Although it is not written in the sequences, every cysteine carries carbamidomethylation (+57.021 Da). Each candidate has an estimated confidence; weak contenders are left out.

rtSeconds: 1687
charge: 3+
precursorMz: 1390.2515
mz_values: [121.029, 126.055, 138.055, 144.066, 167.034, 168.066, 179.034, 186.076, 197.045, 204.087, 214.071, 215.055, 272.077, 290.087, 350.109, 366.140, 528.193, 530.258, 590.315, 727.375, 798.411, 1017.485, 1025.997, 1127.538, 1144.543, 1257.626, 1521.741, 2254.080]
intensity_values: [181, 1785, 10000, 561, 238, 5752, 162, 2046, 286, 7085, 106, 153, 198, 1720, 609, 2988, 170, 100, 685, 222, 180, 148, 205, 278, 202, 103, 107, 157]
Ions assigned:
ion	m/z
y6	590.315
y7 +H	727.375
y8 +A	798.411
y11 +CSV	1144.543
y12 +I	1257.626
y14 +TY	1521.741
b5	530.258
ox HexNAc fragment	138.055
ox HexNAc fragment	144.066
ox HexNAc-2H2O	168.066
ox HexNAc-H2O	186.076
ox HexNAc	204.087
ox HexHexNAc	366.140
ox Hex2HexNAc	528.193
Y0++	1025.997
Y1++	1127.538
Y1	2254.080
Possible peptides:
1) SSLNQTYICSVAHPASSTK plus an N-glycan near 2118 Da; its composition is open 90%
Observed mass: 4167.733 Da

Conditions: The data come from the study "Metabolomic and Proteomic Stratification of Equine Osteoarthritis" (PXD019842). Source organism: Equus caballus. Proteolysis: trypsin. The data come from Q Exactive.